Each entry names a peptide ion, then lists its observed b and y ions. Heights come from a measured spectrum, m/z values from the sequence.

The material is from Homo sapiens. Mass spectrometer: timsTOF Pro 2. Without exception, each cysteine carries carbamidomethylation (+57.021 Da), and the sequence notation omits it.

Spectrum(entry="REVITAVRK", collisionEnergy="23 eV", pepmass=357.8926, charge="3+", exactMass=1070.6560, peaks=[(286.151,350,"b2"),(287.687,125,"y5(2+)"),(303.214,122,"y2"),(344.229,112,"y6(2+)"),(385.219,907,"b3"),(385.232,858,"b7(2+)"),(402.282,247,"y3"),(458.285,69,"y8(2+)"),(463.283,122,"b8(2+)"),(473.319,598,"y4"),(498.303,565,"b4"),(574.367,999,"y5"),(599.351,167,"b5"),(670.388,98,"b6"),(687.451,64,"y6"),(769.457,13,"b7"),(915.562,45,"y8")])

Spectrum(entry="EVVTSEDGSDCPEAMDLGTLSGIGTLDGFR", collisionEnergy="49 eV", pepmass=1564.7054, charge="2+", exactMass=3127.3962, peaks=[(494.236,373,"y4"),(607.320,969,"y5"),(708.367,597,"y6"),(760.336,999,"b7"),(765.389,895,"y7"),(1135.611,552,"y11")])

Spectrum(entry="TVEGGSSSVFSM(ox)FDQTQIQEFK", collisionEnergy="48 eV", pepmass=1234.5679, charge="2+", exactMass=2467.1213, peaks=[(423.224,581,"y3"),(531.241,591,"b6"),(551.282,918,"y4"),(664.366,438,"y5"),(792.425,693,"y6"),(804.373,255,"b9"),(893.473,632,"y7"),(951.442,999,"b10"),(1021.531,387,"y8"),(1038.474,398,"b11"),(1136.558,744,"y9"),(1185.509,459,"b12"),(1332.578,347,"b13"),(1517.694,652,"y12"),(1676.711,224,"b16")])

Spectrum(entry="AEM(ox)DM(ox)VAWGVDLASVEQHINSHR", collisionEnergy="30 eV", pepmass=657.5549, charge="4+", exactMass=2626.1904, peaks=[(348.122,482,"b3"),(382.202,761,"y6(2+)"),(399.210,145,"y3"),(463.149,418,"b4"),(510.752,366,"y8(2+)"),(513.253,749,"y4"),(560.286,320,"y9(2+)"),(603.802,767,"y10(2+)"),(610.185,523,"b5"),(626.337,197,"y5"),(639.321,773,"y11(2+)"),(695.863,563,"y12(2+)"),(709.253,58,"b6"),(753.376,668,"y13(2+)"),(763.396,999,"y6"),(780.290,859,"b7"),(802.911,441,"y14(2+)"),(831.421,395,"y15(2+)"),(891.454,302,"y7"),(924.461,378,"y16(2+)"),(959.980,302,"y17(2+)"),(966.370,552,"b8"),(1009.514,168,"y18(2+)"),(1020.497,441,"y8"),(1023.391,633,"b9"),(1119.565,453,"y9"),(1122.459,64,"b10"),(1206.597,203,"y10"),(1237.486,302,"b11"),(1277.635,75,"y11")])